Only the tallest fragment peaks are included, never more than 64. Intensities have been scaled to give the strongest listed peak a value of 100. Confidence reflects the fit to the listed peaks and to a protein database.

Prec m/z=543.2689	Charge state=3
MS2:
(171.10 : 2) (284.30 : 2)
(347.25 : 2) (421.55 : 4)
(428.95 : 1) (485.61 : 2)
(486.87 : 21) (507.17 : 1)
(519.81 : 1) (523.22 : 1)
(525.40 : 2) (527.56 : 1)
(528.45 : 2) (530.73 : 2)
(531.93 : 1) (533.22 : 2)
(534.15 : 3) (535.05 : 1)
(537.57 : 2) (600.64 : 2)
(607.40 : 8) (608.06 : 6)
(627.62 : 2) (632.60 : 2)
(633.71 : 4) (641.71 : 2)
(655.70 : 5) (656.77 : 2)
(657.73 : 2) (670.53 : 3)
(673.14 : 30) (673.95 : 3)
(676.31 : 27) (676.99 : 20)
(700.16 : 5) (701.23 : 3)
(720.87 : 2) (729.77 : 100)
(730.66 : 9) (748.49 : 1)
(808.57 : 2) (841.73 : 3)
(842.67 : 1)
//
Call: AVLMDEIWHSVGDR
P(correct): 99%
Matched intensity: 55%
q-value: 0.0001
Fragment annotation: 729.77 y12(2+), 673.14 y11(2+), 486.87 y12(3+), 607.40 y10(2+), 284.30 b3

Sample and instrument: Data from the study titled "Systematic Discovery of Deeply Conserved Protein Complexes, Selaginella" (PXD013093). Organism: Selaginella moellendorffii. Co-fractionation mass spectrometry of a native protein extract from the spike moss Selaginella moellendorffii to discover conserved protein complexes. One extract from green tissue was separated by size exclusion chromatography and by a triple-column ion exchange series, and each fraction was analysed by LC-MS/MS. Proteolysis was carried out with trypsin. Analysis was carried out on Orbitrap Fusion Lumos. Fragment masses are of low resolution, good to about 0.5 m/z.